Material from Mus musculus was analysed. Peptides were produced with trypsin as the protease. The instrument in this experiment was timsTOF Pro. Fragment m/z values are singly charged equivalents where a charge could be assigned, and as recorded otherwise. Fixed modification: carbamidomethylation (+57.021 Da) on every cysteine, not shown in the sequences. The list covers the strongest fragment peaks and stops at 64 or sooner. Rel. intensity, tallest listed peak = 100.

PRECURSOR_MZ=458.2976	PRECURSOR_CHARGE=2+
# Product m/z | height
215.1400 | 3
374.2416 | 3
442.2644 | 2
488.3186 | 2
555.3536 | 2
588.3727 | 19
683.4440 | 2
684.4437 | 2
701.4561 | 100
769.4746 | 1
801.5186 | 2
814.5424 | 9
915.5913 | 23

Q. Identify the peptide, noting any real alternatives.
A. TLLK[+86.0368]NLK [0.85]

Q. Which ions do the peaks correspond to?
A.
215.14 → b2
374.24 → y3
442.26 → int LK[+86.0368]N
555.35 → int LLK[+86.0368]N
588.37 → y4
701.46 → y5
769.47 → b6
814.54 → y6
915.59 → prec

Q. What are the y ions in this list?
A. y3, y4, y5 and y6.

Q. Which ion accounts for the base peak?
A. The signal at m/z 701.4561 is annotated y5: the last 5 residues (LKNLK), charge 1+.

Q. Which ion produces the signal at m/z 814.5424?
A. The annotation at m/z 814.5424 is y6, which stands for the last 6 residues (LLKNLK), charge 1+.